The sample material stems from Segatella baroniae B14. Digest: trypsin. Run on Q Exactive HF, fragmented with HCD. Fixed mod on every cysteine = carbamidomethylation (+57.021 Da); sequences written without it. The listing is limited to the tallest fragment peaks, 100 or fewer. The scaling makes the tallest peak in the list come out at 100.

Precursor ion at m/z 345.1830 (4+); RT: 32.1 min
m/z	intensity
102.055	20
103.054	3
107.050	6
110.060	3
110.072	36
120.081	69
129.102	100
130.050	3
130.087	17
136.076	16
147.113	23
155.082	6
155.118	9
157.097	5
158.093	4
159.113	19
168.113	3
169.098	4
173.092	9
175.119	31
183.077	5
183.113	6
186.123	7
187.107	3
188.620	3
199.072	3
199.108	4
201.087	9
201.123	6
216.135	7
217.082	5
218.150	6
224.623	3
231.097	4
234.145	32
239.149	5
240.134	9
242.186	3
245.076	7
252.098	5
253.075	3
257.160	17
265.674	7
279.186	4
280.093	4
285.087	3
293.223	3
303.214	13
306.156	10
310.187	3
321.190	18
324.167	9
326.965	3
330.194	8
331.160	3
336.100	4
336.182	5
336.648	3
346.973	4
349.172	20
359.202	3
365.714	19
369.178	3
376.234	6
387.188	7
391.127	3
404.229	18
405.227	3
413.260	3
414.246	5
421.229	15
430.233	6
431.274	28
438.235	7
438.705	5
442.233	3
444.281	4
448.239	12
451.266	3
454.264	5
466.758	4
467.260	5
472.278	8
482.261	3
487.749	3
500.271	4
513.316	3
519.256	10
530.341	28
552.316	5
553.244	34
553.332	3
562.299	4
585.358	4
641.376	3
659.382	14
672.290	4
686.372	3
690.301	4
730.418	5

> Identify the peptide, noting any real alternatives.
- KGAFDEAEVQKR [0.99]

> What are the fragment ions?
175.119  y1
303.214  y2
431.274  y3
530.341  y4
265.674  y4++
659.382  y5
330.194  y5++
730.418  y6
365.714  y6++
430.233  y7++
487.749  y8++
186.123  b2
257.160  b3
404.229  b4
519.256  b5
158.093  y1-NH3
413.260  y3-H2O
414.246  y3-NH3
513.316  y4-NH3
641.376  y5-H2O
321.190  y5-H2O++
421.229  y7-H2O++
168.113  b2-H2O
169.098  b2-NH3
239.149  b3-H2O
240.134  b3-NH3
120.081  b3-H2O++
376.234  a4
102.055  immonium E

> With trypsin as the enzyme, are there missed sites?
2; cleavage was missed after K1 and K11.

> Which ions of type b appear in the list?
b2, b3, b4 and b5.

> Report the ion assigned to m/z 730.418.
The m/z 730.418 peak is y6, meaning the last 6 residues (AEVQKR), charge 1+.

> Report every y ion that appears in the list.
y1, y2, y3, y4, y5, y6, y7 and y8.